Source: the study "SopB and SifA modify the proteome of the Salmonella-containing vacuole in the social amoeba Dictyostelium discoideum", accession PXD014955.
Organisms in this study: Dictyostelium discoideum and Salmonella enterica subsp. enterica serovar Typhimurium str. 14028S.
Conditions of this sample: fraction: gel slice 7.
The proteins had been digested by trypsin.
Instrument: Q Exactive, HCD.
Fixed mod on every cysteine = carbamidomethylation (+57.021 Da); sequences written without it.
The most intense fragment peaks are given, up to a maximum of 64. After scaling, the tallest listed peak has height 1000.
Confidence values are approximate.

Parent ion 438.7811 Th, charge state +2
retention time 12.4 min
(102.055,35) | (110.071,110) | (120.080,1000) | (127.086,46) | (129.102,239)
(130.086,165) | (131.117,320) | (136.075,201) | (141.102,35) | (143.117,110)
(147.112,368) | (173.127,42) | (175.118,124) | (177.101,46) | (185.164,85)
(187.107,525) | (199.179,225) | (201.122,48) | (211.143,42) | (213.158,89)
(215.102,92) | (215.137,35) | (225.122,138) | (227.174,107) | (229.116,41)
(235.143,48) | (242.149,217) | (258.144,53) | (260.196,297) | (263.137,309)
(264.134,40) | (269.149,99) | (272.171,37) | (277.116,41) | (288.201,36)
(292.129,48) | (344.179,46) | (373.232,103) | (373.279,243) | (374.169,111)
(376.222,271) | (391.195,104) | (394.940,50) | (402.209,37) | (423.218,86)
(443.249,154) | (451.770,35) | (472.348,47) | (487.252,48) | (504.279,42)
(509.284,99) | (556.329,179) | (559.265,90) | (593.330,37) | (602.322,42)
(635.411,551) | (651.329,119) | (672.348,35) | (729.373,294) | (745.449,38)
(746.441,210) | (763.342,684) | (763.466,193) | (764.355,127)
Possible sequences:
1. IQYVLLK [tentative]
2. LQYVIIK [tentative]
Mass alone cannot separate the I and L versions.
Neutral mass: 875.548 Da
Peak annotations, assuming the first:
129.102  y1-H2O
130.086  y1-NH3
136.075  imm(Y)
147.112  y1
225.122  b2-NH3
242.149  b2
260.196  y2
373.279  y3
376.222  int(YVL)
391.195  int(QYV)
472.348  y4
487.252  b4-NH3
504.279  b4
635.411  y5
746.441  y6-NH3
763.466  y6